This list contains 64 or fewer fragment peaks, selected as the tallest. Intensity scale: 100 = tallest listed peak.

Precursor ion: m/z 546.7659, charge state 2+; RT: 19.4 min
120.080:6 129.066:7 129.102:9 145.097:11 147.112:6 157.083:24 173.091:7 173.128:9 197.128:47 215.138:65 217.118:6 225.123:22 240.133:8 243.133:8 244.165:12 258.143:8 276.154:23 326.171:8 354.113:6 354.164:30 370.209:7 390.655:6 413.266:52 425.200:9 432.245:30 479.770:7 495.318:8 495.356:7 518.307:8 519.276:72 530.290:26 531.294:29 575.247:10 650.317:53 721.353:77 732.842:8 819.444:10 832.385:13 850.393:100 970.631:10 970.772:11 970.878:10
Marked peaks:
147.112  y1+ +K
276.154  y2+ +E
432.245  y4+ +GV
519.276  y5+ +S
650.317  y6+ +M
721.353  y7+ +A
850.393  y8+ +E
243.133  b2+ +EI
129.102  y1-H2O+
258.143  y2-H2O+
832.385  y8-H2O+
225.123  b2-H2O+
354.164  b3-H2O+
425.200  b4-H2O+
215.138  a2+
Suggested sequence: EIEAMSGVEK
Probability correct: 99%
Runners-up: none close
Mods: none
Elemental formula: C45H77N11O18S
Calculated mass: 1091.5169 Da
Precursor mass error: +0.3 ppm
Bond coverage: 7 of 9
From protein: N-acetylglucosaminylphosphatidylinositol deacetylase (SS50377_10784, V6LYX9)
Organism: Spironucleus salmonicida
Observed mass: 1091.517 Da
Order not shown by the fragments: E1-I2, G7-V8

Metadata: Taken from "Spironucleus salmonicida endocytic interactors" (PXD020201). The origin of the sample is Spironucleus salmonicida. The study looks at the endocytic system of Giardia lamblia and related metamonads, including clathrin heavy chain (CHC) and light chain across lineages. For Spironucleus salmonicida, HA-tagged CHC interactors were identified by native (non-cross-linked) co-immunoprecipitation, with co-IPs from non-transgenic wild-type parasites as controls. Experimental condition: extract: native anti-HA co-immunoprecipitation eluate. The protein sample was treated with trypsin for digestion. Data acquired on Orbitrap Fusion Lumos.